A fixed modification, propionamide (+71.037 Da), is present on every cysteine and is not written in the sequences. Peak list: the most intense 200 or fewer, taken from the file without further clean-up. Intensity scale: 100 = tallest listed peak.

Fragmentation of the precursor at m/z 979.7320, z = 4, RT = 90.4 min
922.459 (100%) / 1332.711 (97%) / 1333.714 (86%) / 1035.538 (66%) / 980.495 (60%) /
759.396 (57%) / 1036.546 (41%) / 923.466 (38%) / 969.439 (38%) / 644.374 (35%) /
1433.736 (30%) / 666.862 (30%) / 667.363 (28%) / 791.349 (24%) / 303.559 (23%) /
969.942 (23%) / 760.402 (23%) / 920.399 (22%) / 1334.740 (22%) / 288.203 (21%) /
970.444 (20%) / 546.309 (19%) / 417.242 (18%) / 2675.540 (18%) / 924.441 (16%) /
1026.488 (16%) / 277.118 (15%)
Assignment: DLM[Oxidation]DDLKSELSGNFEQVILGMMTPTVLYDVQELR
Chance of being right: 85%
Close rivals: none
Chemical formula: C170H275N41O58S3 | Monoisotopic mass: 3914.8992 Da | Protein's organism: Bos taurus
Assignments: 288.203: y2, 417.242: y3, 644.374: y5, 759.396: y6, 922.459: y7, 1035.538: y8, 1332.711: y11, 666.862: y11++, 1433.736: y12, 791.349: b14++, 969.439: b17++, 277.118: internal FE, 667.363: y11++ isotope, 760.402: y6 isotope, 923.466: y7 isotope, 969.942: b17++ isotope, 970.444: b17++ 2nd isotope, 1036.546: y8 isotope, 1333.714: y11 isotope

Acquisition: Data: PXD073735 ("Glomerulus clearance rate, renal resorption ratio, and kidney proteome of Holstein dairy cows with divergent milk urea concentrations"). Organism: Bos taurus. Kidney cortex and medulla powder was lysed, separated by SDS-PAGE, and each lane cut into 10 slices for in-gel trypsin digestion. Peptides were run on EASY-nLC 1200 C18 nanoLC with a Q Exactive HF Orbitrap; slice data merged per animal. Conditions of this sample: strain: German Holstein; material: kidney cortex and medulla; medium: total mixed ration, 15% crude protein. Enzyme used for proteolysis: trypsin. Acquisition was done on Q Exactive HF.